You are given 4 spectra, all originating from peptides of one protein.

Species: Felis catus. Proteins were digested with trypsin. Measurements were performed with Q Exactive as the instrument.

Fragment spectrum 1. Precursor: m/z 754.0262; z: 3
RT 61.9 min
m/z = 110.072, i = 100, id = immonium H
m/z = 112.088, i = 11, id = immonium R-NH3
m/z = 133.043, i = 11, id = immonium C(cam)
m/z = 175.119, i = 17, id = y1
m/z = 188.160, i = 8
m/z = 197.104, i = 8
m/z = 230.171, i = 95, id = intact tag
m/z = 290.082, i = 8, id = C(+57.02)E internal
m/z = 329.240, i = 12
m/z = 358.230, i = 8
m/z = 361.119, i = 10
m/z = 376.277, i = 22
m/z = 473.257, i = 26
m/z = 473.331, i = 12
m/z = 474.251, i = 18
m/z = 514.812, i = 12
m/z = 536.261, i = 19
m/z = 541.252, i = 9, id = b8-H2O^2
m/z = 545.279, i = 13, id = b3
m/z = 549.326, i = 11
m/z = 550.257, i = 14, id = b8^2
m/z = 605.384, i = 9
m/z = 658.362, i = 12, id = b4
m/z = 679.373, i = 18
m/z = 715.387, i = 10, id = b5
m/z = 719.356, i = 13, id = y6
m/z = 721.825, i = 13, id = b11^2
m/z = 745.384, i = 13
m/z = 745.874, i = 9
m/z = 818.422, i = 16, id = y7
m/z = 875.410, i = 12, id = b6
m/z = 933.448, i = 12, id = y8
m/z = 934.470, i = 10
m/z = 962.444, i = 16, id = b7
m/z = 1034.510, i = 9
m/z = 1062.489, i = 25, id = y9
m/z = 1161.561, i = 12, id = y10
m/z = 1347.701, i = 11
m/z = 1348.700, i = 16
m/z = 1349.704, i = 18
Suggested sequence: (+229.16)-EDAIGC(+57.02)SHVEDVGVVC(+57.02)ER
Conf.: 99%
Competing matches: nothing close

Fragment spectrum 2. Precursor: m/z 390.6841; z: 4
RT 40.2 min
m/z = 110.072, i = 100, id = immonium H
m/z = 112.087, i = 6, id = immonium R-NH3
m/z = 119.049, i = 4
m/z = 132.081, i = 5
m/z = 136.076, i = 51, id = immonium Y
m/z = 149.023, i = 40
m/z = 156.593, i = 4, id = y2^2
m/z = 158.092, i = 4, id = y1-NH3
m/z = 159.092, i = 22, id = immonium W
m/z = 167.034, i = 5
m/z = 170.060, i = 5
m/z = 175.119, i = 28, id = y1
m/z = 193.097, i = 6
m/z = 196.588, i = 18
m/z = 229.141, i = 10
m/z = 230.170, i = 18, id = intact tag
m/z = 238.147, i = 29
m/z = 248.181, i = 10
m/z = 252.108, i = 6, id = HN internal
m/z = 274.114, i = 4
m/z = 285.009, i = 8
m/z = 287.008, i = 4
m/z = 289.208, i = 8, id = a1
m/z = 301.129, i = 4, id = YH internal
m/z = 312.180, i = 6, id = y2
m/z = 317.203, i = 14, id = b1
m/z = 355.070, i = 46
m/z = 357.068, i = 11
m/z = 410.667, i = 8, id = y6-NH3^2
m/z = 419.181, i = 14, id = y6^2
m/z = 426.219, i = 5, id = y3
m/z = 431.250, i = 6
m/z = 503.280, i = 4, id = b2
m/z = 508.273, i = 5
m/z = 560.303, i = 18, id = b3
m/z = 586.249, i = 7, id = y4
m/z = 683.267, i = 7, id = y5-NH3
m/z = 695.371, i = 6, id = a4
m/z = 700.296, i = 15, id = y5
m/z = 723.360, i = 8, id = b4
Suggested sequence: (+229.16)-SWGYHNC(+57.02)NHR
Conf.: 99%
Competing matches: nothing close

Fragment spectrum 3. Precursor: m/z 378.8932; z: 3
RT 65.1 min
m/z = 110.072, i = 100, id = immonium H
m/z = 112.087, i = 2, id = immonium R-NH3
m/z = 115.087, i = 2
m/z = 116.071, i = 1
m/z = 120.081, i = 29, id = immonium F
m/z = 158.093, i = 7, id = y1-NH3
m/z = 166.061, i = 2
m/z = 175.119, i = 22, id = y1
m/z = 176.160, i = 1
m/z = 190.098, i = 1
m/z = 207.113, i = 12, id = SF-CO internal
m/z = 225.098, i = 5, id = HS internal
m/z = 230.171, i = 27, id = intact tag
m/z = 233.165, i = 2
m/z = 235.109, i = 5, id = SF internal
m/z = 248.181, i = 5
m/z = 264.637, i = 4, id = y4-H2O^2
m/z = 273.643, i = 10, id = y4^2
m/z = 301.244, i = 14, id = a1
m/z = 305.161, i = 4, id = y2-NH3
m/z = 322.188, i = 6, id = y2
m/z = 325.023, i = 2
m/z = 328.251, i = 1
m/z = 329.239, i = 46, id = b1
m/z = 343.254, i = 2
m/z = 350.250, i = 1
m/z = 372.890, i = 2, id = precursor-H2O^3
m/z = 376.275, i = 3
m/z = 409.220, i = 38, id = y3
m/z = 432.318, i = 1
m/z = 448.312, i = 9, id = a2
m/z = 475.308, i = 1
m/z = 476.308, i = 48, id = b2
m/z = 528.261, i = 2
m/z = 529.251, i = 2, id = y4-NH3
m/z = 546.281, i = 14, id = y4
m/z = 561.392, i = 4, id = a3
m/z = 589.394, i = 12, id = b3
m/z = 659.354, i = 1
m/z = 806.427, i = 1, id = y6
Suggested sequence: (+229.16)-VFIHSFR
Conf.: 99%
Competing matches: nothing close

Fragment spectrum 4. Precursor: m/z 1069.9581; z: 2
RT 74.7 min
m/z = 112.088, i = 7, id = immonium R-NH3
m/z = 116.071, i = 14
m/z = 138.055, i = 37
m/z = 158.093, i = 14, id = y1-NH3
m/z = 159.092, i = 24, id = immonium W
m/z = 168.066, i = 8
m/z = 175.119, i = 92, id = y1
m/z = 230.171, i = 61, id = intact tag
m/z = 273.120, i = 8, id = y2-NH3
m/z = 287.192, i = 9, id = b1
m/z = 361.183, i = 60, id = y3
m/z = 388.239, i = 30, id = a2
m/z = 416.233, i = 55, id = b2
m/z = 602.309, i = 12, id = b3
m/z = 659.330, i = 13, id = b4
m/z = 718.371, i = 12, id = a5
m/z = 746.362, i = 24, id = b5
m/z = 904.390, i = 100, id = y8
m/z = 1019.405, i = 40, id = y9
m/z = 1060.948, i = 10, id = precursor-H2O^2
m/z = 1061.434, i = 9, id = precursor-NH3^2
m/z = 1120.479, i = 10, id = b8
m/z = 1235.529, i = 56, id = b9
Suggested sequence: (+229.16)-GEWGSVC(+57.02)DDGWGQDADR
Conf.: 99%
Competing matches: nothing close

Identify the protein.
SRCR domain-containing protein (PRSS12, A0ABI7X0T3).

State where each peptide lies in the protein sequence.
VFIHSFR (246-252), EDAIGCSHVEDVGVVCER (266-283), GEWGSVCDDGWGQDADR (418-434), SWGYHNCNHR (484-493).

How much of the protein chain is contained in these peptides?
Coverage: 52 of 523 residues, 10%.